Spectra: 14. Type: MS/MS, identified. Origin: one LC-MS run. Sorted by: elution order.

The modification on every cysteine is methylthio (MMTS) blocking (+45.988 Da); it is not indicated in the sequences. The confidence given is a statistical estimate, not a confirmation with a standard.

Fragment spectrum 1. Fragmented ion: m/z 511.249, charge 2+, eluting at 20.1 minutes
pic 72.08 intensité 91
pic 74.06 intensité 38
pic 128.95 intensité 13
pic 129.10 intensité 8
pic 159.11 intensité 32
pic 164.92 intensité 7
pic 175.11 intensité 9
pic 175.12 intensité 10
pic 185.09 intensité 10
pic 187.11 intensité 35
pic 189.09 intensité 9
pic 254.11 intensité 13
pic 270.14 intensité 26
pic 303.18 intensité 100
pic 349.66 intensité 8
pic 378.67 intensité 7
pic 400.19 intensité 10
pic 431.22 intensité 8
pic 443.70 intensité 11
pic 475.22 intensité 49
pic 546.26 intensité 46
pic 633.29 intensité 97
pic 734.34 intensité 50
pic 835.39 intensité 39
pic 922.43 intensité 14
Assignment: VSTTSAGDQR [almost certain, 99%]
Share of listed intensity explained: 87% | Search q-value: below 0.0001
Annotated peaks: 303.18 is y2, 633.29 is y6, 72.08 is imm(V), 734.34 is y7, 475.22 is y4, 546.26 is y5, 835.39 is y8, 74.06 is imm(T), 187.11 is b2, 159.11 is a2, 270.14 is b3-H2O, 922.43 is y9, 400.19 is y3-H2O, 175.12 is y1, 189.09 is internal ST

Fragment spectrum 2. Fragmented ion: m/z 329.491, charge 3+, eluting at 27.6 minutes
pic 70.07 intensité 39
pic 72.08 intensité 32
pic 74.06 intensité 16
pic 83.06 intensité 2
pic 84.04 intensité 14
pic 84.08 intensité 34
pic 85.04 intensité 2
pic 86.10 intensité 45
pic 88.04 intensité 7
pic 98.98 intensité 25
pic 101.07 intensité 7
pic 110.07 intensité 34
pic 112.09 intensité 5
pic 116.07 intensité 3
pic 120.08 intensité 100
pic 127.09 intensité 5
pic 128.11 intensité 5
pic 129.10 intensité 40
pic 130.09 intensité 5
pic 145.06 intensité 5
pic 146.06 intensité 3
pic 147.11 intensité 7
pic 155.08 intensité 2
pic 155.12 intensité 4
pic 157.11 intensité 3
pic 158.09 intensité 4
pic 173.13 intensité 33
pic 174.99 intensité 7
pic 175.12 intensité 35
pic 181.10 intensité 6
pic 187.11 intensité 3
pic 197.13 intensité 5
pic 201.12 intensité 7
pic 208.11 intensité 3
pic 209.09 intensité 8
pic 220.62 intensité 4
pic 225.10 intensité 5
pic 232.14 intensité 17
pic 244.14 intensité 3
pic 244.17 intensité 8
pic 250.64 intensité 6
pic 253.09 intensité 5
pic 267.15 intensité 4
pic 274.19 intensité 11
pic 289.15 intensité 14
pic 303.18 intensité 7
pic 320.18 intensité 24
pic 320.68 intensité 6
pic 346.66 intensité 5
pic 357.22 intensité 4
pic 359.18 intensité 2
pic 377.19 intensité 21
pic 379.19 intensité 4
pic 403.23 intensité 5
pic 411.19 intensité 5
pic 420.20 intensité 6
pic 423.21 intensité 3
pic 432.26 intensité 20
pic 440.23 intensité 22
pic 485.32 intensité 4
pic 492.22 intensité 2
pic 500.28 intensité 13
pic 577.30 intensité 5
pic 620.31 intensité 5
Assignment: FFDHHQR [almost certain, 99%]
Share of listed intensity explained: 36% | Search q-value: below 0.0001
Annotated peaks: 120.08 is imm(F), 175.12 is y1, 110.07 is imm(H), 440.23 is y3, 289.15 is y4(2+), 84.04 is imm(Q-NH3), 303.18 is y2, 101.07 is imm(Q), 88.04 is imm(D), 420.20 is y6(2+), 112.09 is imm(R-NH3), 346.66 is y5(2+), 577.30 is y4, 411.19 is y6-H2O(2+), 267.15 is a2, 158.09 is y1-NH3, 220.62 is y3(2+), 157.11 is y1-H2O, 423.21 is y3-NH3
Further peaks fit a co-eluting peptide: RSLKPEVR/3 at m/z 328.87, with 244.14 is b2, 274.19 is y2, 357.22 is b3, 403.23 is y3, 485.32 is b4, 500.28 is y4

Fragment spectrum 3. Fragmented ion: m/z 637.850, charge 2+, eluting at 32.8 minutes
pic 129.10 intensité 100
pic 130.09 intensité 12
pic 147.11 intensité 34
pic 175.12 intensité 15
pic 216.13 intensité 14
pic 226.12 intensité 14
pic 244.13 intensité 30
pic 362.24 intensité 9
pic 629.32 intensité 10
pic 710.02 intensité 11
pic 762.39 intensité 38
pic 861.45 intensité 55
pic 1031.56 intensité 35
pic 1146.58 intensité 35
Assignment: KDGIVGDEVSKK [almost certain, 99%]
Share of listed intensity explained: 94% | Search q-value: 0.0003
Annotated peaks: 129.10 is y1-H2O, 861.45 is y8, 762.39 is y7, 1146.58 is y11, 1031.56 is y10, 147.11 is y1, 244.13 is b2, 216.13 is a2, 226.12 is b2-H2O, 130.09 is y1-NH3, 629.32 is prec-NH3(2+), 362.24 is y3

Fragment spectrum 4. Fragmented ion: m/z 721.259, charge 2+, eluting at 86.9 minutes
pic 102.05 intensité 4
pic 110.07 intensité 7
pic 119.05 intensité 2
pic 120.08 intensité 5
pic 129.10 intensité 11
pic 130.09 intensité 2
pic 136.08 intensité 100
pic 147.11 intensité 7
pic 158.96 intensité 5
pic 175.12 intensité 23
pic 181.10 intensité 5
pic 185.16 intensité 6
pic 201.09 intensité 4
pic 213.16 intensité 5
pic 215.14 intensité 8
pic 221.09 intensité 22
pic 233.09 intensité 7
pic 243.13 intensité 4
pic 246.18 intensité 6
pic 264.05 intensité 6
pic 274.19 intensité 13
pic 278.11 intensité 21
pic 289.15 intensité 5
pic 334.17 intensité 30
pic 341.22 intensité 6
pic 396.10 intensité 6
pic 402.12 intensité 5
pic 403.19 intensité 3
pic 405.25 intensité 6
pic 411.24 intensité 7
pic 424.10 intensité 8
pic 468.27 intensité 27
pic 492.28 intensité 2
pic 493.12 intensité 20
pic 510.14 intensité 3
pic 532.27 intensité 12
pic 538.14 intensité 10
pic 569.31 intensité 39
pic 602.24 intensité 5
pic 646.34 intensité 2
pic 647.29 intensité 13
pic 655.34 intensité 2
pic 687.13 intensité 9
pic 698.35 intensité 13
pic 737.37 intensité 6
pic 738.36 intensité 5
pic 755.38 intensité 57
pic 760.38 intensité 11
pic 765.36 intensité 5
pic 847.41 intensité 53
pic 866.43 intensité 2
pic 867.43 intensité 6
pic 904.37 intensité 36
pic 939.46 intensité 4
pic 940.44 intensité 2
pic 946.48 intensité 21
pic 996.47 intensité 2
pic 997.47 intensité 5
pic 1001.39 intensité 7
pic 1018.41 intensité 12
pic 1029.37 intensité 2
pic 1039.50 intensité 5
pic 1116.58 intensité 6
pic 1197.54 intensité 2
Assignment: (pyro)-QCYNCGETGHVR [almost certain, 99%]
Share of listed intensity explained: 55% | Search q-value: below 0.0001
Annotated peaks: 136.08 is imm(Y), 755.38 is y7, 569.31 is y5, 904.37 is y8, 468.27 is y4, 175.12 is y1, 278.11 is internal YN, 274.19 is y2, 698.35 is y6, 1018.41 is y9, 538.14 is b4, 687.13 is b5, 424.10 is b3, 1001.39 is y9-NH3, 110.07 is imm(H), 411.24 is y3, 737.37 is y7-H2O, 396.10 is a3, 264.05 is internal NC, 102.05 is imm(E), 510.14 is a4

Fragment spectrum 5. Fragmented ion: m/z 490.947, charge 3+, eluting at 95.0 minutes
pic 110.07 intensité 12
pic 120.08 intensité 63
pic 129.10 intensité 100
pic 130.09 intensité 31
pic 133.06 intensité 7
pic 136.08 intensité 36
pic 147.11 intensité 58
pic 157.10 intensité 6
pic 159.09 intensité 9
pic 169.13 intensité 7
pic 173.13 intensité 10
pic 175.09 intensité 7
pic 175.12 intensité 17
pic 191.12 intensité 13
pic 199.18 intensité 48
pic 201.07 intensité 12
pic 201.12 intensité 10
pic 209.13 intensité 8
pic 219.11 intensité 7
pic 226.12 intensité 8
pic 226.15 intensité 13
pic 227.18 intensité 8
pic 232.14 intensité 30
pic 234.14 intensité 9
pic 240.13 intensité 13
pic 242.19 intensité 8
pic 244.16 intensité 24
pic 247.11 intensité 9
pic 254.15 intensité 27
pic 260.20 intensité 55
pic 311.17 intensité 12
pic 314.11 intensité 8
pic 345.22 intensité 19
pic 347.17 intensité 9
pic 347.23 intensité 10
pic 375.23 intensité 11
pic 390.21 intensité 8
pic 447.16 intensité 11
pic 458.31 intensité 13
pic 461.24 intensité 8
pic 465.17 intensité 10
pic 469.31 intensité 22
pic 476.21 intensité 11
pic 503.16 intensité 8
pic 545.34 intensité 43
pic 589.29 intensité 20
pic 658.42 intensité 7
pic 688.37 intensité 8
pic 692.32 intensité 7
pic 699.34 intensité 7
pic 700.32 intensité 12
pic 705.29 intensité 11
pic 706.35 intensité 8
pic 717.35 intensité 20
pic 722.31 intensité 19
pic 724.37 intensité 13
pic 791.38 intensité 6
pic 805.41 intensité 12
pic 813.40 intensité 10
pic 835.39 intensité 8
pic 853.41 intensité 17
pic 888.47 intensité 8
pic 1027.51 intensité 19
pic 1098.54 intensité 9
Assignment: INNKIDDISLIGR [highly likely, 90%]
Share of listed intensity explained: 13% | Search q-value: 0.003
Annotated peaks: 545.34 is y5, 232.14 is y2, 345.22 is y3, 175.12 is y1, 458.31 is y4, 813.40 is b7, 888.47 is y8, 658.42 is y6

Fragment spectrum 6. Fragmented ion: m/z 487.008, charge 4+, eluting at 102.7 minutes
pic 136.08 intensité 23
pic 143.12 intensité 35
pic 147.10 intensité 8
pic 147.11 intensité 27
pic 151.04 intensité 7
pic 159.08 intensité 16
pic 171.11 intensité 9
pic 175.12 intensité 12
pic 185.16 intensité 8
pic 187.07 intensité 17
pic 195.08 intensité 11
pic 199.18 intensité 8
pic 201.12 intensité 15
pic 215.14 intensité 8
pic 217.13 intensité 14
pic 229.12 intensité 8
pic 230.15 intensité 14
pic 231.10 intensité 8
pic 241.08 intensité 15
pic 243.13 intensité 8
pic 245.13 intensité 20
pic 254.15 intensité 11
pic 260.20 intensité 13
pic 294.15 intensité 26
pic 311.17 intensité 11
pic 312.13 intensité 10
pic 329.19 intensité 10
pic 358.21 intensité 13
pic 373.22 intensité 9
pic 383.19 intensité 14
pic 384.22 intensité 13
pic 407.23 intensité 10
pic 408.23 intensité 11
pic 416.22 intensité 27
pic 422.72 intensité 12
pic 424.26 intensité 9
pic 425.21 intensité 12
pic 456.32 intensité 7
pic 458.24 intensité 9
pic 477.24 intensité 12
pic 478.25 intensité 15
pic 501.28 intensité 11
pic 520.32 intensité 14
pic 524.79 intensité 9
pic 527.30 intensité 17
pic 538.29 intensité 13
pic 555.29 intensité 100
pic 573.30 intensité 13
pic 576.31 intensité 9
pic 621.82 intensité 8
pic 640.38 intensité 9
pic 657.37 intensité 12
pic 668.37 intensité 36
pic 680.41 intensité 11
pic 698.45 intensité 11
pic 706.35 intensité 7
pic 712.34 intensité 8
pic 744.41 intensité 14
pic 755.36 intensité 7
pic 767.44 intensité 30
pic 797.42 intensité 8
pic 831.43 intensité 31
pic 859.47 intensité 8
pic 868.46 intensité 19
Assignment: EAKPFLEEGISSHLIM(ox)K [almost certain, 99%]
Share of listed intensity explained: 50% | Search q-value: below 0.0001
Annotated peaks: 555.29 is b5-H2O, 668.37 is b6-H2O, 831.43 is y7, 767.44 is y7-CH4SO, 416.22 is y7(2+), 147.11 is y1, 294.15 is y2, 520.32 is y4, 744.41 is y6, 230.15 is y2-CH4SO, 358.21 is internal PFL, 573.30 is b5, 384.22 is y7-CH4SO(2+), 657.37 is y5, 425.21 is internal ISSH, 501.28 is y9(2+), 680.41 is y6-CH4SO, 311.17 is b3-H2O, 329.19 is y5(2+), 312.13 is internal SSH, 407.23 is y3, 373.22 is internal KPF, 458.24 is y12(3+), 797.42 is b7-H2O, 456.32 is y4-CH4SO

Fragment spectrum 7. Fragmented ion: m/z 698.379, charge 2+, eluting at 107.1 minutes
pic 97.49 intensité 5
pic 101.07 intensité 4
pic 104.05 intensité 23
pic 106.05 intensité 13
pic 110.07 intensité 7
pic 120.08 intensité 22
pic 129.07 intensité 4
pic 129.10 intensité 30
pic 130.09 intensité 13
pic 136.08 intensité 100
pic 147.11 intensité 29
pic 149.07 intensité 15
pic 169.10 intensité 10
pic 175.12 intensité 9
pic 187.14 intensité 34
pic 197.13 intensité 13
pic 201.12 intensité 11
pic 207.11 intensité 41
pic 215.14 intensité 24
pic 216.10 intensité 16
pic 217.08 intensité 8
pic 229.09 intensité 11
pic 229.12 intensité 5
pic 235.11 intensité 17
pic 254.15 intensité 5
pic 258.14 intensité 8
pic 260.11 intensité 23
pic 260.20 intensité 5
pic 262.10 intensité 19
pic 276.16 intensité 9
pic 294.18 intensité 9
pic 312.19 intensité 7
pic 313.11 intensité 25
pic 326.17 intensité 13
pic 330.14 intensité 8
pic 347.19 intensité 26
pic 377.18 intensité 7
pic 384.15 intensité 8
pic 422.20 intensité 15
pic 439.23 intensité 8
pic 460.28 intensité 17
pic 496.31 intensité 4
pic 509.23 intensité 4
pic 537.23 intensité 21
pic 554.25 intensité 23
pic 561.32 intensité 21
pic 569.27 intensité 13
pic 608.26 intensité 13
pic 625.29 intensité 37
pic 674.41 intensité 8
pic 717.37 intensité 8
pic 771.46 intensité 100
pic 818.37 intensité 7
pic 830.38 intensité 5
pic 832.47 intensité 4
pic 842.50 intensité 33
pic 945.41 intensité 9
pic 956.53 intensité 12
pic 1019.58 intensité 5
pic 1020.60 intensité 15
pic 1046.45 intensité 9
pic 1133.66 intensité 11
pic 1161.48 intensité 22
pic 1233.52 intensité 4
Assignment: (pyro)-QITNNAPLTLAEK [almost certain, 99%]
Share of listed intensity explained: 57% | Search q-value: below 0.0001
Annotated peaks: 771.46 is y7, 207.11 is b2-H2O, 625.29 is b6, 187.14 is internal IT-CO, 842.50 is y8, 129.10 is y1-H2O, 147.11 is y1, 347.19 is y3, 215.14 is internal IT, 554.25 is b5, 537.23 is b5-NH3, 561.32 is y5, 460.28 is y4, 216.10 is internal TN, 422.20 is b4-H2O, 608.26 is b6-NH3, 130.09 is y1-NH3, 197.13 is a2, 326.17 is b3, 956.53 is y9, 229.09 is internal NN, 169.10 is internal AP, 276.16 is y2, 294.18 is internal PLT-H2O, 258.14 is y2-H2O, 330.14 is internal TNN, 674.41 is y6, 312.19 is internal PLT, 496.31 is internal PLTLA, 101.07 is imm(Q)

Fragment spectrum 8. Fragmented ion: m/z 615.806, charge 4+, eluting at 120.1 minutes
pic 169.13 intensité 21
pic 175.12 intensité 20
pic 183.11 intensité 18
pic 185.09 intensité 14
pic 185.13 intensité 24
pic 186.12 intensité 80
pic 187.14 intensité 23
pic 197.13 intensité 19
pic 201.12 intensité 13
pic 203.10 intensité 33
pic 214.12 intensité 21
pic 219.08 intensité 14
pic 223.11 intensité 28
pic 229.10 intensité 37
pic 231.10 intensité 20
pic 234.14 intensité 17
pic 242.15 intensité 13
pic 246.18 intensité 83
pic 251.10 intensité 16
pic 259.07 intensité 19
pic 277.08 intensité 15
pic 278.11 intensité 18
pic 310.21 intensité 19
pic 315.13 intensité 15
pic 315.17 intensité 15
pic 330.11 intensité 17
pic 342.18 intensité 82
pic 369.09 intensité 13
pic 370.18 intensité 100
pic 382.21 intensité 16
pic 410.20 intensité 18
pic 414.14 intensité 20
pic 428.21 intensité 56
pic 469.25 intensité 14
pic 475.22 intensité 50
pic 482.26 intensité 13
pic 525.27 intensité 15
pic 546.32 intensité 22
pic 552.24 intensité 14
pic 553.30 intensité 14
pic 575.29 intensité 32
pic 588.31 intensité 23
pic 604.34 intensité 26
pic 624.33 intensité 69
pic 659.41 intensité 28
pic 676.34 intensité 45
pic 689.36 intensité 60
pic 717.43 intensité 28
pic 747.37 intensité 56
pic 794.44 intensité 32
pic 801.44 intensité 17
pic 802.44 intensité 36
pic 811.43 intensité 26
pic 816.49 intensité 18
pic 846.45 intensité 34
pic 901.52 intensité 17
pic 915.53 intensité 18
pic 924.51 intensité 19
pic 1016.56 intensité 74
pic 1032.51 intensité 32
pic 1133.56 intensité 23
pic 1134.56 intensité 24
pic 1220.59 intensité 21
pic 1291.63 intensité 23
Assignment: LAGADPVLGVEM(ox)ASTGEVATFGHSK [almost certain, 99%]
Share of listed intensity explained: 31% | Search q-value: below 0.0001
Annotated peaks: 624.33 is b7, 428.21 is b5, 747.37 is y7, 676.34 is y6, 846.45 is y8, 794.44 is b9, 1032.51 is y10, 575.29 is y5, 185.13 is b2, 1134.56 is y11 13C, 1133.56 is y11, 1291.63 is y13, 1220.59 is y12, 310.21 is internal PVL, 410.20 is b5-H2O, 234.14 is y2, 315.13 is internal AGAD, 525.27 is b6, 242.15 is b3

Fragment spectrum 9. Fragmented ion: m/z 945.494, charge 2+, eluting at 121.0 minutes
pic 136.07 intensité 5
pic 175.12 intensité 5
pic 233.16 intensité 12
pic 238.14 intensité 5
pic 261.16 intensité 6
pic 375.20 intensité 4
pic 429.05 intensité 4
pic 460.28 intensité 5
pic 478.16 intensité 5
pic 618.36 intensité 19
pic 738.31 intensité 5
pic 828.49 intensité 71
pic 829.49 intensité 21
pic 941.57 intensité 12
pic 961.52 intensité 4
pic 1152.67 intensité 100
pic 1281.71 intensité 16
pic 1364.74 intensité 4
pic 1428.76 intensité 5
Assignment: IFNSM(ox)EPNLPIGTTLAR [almost certain, 99%]
Share of listed intensity explained: 84% | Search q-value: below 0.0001
Annotated peaks: 1152.67 is y11, 828.49 is y8, 618.36 is y6, 1281.71 is y12, 941.57 is y9, 233.16 is a2, 261.16 is b2, 175.12 is y1, 738.31 is b6, 460.28 is y4, 1428.76 is y13, 375.20 is b3

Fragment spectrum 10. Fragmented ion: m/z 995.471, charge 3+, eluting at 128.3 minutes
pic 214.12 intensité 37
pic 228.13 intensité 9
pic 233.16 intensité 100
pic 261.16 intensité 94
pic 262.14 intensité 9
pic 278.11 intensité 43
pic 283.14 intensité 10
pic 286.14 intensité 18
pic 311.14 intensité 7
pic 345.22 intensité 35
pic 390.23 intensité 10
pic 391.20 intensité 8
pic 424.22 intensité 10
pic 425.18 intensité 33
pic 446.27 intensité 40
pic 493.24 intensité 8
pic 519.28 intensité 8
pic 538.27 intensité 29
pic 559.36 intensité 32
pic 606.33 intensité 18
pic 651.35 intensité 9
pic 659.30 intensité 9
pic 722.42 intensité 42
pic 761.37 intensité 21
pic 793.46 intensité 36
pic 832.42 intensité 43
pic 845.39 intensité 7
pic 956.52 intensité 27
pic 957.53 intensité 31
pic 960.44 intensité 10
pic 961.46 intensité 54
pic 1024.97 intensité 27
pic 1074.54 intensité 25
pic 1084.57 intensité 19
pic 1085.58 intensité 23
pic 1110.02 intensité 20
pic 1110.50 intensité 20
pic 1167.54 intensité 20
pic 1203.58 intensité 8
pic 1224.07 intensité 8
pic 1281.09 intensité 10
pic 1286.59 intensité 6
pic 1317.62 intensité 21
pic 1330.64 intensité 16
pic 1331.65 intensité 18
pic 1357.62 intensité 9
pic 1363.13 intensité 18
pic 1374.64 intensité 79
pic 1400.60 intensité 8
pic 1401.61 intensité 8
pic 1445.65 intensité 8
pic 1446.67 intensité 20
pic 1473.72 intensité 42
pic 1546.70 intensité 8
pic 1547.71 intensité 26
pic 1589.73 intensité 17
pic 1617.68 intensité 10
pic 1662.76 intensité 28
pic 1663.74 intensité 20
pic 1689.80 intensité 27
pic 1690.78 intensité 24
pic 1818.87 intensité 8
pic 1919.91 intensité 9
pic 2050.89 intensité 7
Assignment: IFYNLDGIETETDVGNEIEANQEKDK [almost certain, 99%]
Share of listed intensity explained: 57% | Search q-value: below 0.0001
Annotated peaks: 233.16 is a2, 261.16 is b2, 1374.64 is y12, 961.46 is y8, 278.11 is internal YN, 832.42 is y7, 1473.72 is y13, 425.18 is internal FYN, 538.27 is b4, 1689.80 is y15, 1024.97 is y18(2+), 1074.54 is y9, 1317.62 is y11, 761.37 is y6, 1110.02 is y20(2+), 1167.54 is y21(2+), 286.14 is internal LDG, 390.23 is y3, 283.14 is internal FY-CO, 960.44 is y17(2+), 1281.09 is y23(2+), 424.22 is b3, 228.13 is internal NL, 1919.91 is y17, 262.14 is y2, 651.35 is b5, 1357.62 is y12-NH3, 391.20 is internal YNL, 1224.07 is y22(2+), 1203.58 is y10, 519.28 is y4, 311.14 is internal FY, 845.39 is y15(2+)

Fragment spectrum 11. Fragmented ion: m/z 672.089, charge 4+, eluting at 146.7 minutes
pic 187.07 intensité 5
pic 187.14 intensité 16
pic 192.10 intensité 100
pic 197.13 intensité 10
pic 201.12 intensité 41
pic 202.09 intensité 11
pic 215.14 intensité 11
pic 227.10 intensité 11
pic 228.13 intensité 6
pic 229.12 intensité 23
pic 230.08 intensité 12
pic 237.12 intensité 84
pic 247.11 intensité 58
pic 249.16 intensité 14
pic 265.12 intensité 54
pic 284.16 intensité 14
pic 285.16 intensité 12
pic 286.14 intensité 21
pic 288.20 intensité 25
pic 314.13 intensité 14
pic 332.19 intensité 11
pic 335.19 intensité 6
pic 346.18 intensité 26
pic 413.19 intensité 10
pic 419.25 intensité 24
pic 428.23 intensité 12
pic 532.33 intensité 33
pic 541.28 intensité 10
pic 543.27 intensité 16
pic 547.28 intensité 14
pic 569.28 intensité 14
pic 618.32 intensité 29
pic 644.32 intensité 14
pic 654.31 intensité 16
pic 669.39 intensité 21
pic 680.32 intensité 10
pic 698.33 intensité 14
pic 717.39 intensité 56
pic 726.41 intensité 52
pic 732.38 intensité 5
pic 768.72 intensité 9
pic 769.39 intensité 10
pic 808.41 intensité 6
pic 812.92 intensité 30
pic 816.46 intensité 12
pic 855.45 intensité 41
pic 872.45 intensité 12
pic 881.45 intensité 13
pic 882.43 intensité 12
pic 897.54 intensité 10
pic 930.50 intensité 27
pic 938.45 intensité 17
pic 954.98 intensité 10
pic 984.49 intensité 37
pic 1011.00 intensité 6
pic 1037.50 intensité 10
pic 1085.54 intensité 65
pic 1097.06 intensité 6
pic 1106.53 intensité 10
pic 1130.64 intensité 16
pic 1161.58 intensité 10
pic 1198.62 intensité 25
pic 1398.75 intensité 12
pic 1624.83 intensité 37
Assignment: YTVEGVQFHPESILTEEGHLMIR [almost certain, 99%]
Share of listed intensity explained: 65% | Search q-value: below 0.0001
Annotated peaks: 237.12 is a2, 1085.54 is y9, 247.11 is b2-H2O, 265.12 is b2, 726.41 is y6, 855.45 is y7, 201.12 is internal TV, 984.49 is y8, 1624.83 is y14, 532.33 is y4, 812.92 is y14(2+), 346.18 is b3-H2O, 1198.62 is y10, 288.20 is y2, 419.25 is y3, 229.12 is internal VE, 669.39 is y5, 286.14 is internal VEG, 543.27 is y9(2+), 187.14 is internal LT-CO, 314.13 is internal PES, 881.45 is y15(2+), 1398.75 is y12, 872.45 is y15-H2O(2+), 428.23 is y7(2+), 285.16 is internal GVQ, 215.14 is internal LT, 227.10 is internal PE, 954.98 is y16(2+), 197.13 is internal LT-H2O, 1161.58 is y20(2+), 413.19 is internal QFH, 335.19 is y5(2+), 228.13 is internal VQ, 1097.06 is y19(2+), 187.07 is internal EG

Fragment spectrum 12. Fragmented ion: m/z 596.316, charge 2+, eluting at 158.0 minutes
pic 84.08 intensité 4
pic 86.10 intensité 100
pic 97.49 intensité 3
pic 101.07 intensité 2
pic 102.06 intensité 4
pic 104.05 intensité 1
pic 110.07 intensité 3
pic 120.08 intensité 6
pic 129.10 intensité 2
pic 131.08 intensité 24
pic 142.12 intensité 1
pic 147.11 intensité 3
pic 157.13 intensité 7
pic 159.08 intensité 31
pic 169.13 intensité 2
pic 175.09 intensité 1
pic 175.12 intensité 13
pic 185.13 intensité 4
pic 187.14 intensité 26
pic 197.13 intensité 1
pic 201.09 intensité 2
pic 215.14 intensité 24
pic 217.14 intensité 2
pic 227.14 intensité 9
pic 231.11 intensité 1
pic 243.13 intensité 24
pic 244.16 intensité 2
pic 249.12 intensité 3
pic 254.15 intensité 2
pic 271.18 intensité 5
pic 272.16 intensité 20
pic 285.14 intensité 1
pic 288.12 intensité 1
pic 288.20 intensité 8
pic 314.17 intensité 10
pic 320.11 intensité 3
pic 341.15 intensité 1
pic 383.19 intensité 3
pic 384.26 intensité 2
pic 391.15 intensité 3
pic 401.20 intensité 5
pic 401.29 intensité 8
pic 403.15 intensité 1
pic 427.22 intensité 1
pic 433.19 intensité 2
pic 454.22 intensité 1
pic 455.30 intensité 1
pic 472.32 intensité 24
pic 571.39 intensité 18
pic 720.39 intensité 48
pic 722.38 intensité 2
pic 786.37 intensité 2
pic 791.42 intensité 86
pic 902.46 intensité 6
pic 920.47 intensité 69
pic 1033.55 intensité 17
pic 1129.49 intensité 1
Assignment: SALEACVAILR [almost certain, 99%]
Share of listed intensity explained: 88% | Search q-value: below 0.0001
Annotated peaks: 86.10 is imm(L/I), 791.42 is y7, 920.47 is y8, 720.39 is y6, 159.08 is b2, 243.13 is internal LE, 131.08 is a2, 215.14 is internal LE-CO, 472.32 is y4, 272.16 is b3, 571.39 is y5, 1033.55 is y9, 175.12 is y1, 314.17 is internal ALE, 401.29 is y3, 288.20 is y2, 157.13 is internal AL-CO, 902.46 is y8-H2O, 401.20 is b4, 271.18 is y2-NH3, 185.13 is internal AL, 102.06 is imm(E), 391.15 is internal ACVA, 320.11 is internal ACV, 383.19 is b4-H2O, 244.16 is a3, 384.26 is y3-NH3, 254.15 is b3-H2O, 433.19 is internal CVAI, 201.09 is internal EA, 454.22 is b5-H2O, 455.30 is y4-NH3

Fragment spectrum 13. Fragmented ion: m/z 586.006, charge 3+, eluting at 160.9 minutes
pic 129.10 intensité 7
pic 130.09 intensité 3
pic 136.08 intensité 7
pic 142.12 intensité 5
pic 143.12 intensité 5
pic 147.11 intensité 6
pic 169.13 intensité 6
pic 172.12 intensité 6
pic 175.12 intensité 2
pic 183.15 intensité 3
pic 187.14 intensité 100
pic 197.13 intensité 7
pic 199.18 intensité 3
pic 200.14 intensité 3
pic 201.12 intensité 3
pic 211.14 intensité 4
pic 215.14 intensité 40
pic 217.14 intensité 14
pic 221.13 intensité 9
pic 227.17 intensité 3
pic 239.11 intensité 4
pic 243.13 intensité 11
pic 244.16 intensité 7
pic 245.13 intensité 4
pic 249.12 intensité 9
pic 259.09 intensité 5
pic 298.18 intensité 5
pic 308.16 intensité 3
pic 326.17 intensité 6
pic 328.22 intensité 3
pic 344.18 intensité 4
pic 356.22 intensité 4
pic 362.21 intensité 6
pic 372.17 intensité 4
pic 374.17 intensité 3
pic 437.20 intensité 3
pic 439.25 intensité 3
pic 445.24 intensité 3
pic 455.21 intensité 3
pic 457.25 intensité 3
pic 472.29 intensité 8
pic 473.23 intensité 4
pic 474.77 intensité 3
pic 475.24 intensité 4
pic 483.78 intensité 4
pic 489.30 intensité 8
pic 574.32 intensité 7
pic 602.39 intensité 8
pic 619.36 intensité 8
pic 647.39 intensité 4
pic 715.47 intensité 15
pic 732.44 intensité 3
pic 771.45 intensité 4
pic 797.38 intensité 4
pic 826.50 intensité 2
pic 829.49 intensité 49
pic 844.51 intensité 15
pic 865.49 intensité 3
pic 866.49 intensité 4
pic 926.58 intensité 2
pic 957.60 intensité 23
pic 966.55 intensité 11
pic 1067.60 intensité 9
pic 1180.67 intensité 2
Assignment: TLTFLLTHPLFPLSR [highly likely, 90%]
Share of listed intensity explained: 58% | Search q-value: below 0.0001
Annotated peaks: 187.14 is a2, 829.49 is y7, 215.14 is b2, 966.55 is y8, 249.12 is internal TF, 1067.60 is y9, 221.13 is internal TF-CO, 472.29 is y4, 619.36 is y5, 197.13 is b2-H2O, 362.21 is internal LTF, 298.18 is b3-H2O, 245.13 is internal FP, 239.11 is internal TH, 647.39 is y11(2+), 483.78 is y8(2+), 211.14 is internal PL, 771.45 is y13(2+), 732.44 is y6, 328.22 is internal LLT, 199.18 is internal LL-CO, 474.77 is y8-H2O(2+), 183.15 is internal PL-CO, 201.12 is internal LS, 227.17 is internal LL, 175.12 is y1, 1180.67 is y10

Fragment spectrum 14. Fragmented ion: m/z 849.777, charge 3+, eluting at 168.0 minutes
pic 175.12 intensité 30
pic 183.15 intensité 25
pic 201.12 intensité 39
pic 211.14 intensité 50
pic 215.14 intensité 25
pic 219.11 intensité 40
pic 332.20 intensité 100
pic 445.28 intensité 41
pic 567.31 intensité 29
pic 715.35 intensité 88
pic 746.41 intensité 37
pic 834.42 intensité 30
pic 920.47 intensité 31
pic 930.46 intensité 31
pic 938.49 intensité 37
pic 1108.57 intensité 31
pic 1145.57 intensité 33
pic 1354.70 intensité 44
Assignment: AFILIPLMPGFDSPVDTAEASSLR [highly likely, 90%]
Share of listed intensity explained: 56% | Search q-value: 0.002
Annotated peaks: 332.20 is b3, 211.14 is internal IP, 445.28 is b4, 219.11 is b2, 201.12 is internal SL, 1145.57 is y11, 1108.57 is y21(2+), 175.12 is y1, 834.42 is y8, 183.15 is internal IP-CO

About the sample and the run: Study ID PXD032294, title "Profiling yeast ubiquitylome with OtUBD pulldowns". Origin (species): Saccharomyces cerevisiae. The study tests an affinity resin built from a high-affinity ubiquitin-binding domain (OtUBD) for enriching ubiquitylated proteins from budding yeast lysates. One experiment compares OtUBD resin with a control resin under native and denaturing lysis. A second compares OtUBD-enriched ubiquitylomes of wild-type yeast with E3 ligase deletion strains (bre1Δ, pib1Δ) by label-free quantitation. The peptides come from proteins digested with trypsin. Data were collected on Q Exactive.